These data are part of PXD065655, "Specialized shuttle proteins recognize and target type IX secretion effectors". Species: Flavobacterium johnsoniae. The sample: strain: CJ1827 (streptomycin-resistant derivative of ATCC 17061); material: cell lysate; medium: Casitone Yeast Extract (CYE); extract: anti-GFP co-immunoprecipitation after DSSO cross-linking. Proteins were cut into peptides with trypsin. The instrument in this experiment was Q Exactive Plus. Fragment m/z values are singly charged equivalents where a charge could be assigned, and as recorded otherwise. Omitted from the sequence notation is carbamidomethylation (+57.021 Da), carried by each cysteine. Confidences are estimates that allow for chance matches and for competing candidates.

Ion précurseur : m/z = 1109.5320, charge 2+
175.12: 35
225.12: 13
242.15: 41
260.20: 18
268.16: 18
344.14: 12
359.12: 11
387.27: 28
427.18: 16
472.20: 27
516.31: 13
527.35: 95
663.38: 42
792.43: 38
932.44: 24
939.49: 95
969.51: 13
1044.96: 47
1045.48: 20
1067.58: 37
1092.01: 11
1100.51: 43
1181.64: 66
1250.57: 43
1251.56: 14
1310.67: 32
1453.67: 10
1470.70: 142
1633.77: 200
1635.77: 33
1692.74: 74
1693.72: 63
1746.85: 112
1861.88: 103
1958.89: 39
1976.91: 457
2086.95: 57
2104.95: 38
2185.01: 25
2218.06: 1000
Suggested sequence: IQN(+0.98)DIYCENKFEFELVR, 98%
Error: +3.7 ppm
Matched intensity: 84%
Backbone bonds with an ion: 15 of 16
From protein: PKD domain containing protein (Fjoh_1123, A5FKW5)
Position in protein: 924-940
Precursor neutral mass: 2217.049 Da
Assigned peaks:
175.12: 35 (y1)
225.12: 13 (b2-NH3)
242.15: 41 (b2)
260.20: 18 (unknown)
268.16: 18 (unknown)
344.14: 12 (internal-N(+0.98)DI)
359.12: 11 (internal-QN(+0.98)D)
387.27: 28 (y3)
427.18: 16 (unknown)
472.20: 27 (b4)
516.31: 13 (y4)
527.35: 95 (unknown)
663.38: 42 (y5)
792.43: 38 (y6)
932.44: 24 (unknown)
939.49: 95 (y7)
969.51: 13 (unknown)
1044.96: 47 (unknown)
1045.48: 20 (unknown)
1067.58: 37 (y8)
1092.01: 11 (unknown)
1100.51: 43 (p-H2O 2+)
1181.64: 66 (y9)
1250.57: 43 (unknown)
1251.56: 14 (unknown)
1310.67: 32 (y10)
1453.67: 10 (y11-NH3)
1470.70: 142 (y11)
1633.77: 200 (y12)
1635.77: 33 (unknown)
1692.74: 74 (unknown)
1693.72: 63 (unknown)
1746.85: 112 (y13)
1861.88: 103 (y14)
1958.89: 39 (y15-H2O)
1976.91: 457 (y15)
2086.95: 57 (y16-H2O)
2104.95: 38 (y16)
2185.01: 25 (unknown)
2218.06: 1000 (p)